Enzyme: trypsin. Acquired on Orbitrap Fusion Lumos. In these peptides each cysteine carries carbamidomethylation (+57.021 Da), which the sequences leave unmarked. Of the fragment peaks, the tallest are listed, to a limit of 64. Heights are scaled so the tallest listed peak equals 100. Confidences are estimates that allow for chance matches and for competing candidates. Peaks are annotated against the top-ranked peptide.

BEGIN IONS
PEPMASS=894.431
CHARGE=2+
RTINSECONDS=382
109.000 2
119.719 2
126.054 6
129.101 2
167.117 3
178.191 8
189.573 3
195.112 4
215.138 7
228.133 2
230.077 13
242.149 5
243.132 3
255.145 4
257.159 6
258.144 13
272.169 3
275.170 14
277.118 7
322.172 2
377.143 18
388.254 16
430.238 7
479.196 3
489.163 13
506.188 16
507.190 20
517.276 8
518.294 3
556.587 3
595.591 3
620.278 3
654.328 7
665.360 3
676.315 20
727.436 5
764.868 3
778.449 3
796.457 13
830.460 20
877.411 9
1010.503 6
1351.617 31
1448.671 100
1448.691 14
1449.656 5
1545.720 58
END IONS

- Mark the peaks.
  y2 = 272.17, y4 = 430.24, y5 = 517.28, y6 = 654.33, y9 = 1010.50, y12 = 1351.62, y12^2+ = 676.32, y13 = 1448.67, y14 = 1545.72, b2 = 243.13, y2-NH3 = 255.15, b3-H2O = 322.17, a2 = 215.14, int PP-CO = 167.12, int PP = 195.11, int QL = 242.15

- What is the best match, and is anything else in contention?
  #1 ELPPPEDDQLHSSAPR, 0.99

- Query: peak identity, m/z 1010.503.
  It is y9 at m/z 1010.503: the last 9 residues (DQLHSSAPR), charge 1+.

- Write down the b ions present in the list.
  b2.

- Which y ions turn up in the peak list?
  y2, y4, y5, y6, y9, y12, y13 and y14.

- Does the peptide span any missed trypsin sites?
  There are none.